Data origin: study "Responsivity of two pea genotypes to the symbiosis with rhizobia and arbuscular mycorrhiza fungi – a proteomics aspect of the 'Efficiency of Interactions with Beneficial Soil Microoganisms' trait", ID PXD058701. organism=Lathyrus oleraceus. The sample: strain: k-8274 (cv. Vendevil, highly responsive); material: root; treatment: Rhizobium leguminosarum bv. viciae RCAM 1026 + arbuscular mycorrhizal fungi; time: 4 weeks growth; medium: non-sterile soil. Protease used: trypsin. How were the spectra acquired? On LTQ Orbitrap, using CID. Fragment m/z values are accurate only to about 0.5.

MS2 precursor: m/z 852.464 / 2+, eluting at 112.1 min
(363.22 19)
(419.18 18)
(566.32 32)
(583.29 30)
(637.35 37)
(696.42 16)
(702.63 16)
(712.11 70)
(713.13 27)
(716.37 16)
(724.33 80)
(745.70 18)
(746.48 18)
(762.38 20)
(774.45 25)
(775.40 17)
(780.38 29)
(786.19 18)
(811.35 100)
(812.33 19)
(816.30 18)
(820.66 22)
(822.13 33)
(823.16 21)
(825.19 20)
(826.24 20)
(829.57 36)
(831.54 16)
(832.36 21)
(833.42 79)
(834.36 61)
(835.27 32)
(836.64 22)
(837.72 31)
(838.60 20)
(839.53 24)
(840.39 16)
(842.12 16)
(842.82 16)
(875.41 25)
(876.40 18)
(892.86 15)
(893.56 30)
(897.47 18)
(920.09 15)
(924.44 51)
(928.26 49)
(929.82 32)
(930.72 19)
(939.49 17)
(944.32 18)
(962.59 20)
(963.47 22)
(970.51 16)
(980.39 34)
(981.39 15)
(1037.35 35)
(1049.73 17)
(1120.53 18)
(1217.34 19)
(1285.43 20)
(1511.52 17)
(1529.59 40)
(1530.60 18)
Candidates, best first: {"TANPVALLLSSAM[Oxidation]MLR": 0.85, "TANPVALLLSSAMM[Oxidation]LR": 0.15}
Mods: oxidation on M13
Molecular formula: C73H130N20O22S2
Intensity explained: 38%
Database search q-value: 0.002
Organism: Pisum sativum
Precursor neutral mass: 1702.913 Da
Stretches of unproven order: T1-L7, M14-L15
Assigned peaks for the leading candidate: 419.18 (y_3); 566.32 (y_4); 637.35 (y_5); 724.33 (y_6); 762.38 (b_8-H2O); 780.38 (b_8); 811.35 (y_7); 812.33 (y_7 iso1); 875.41 (b_9-H2O); 876.40 (b_9-H2O iso1); 893.56 (b_9); 924.44 (y_8); 962.59 (b_10-H2O); 963.47 (b_10-NH3); 980.39 (b_10); 981.39 (b_10 iso1); 1037.35 (y_9); 1120.53 (b_12-H2O); 1529.59 (b_15); 1530.60 (b_15 iso1)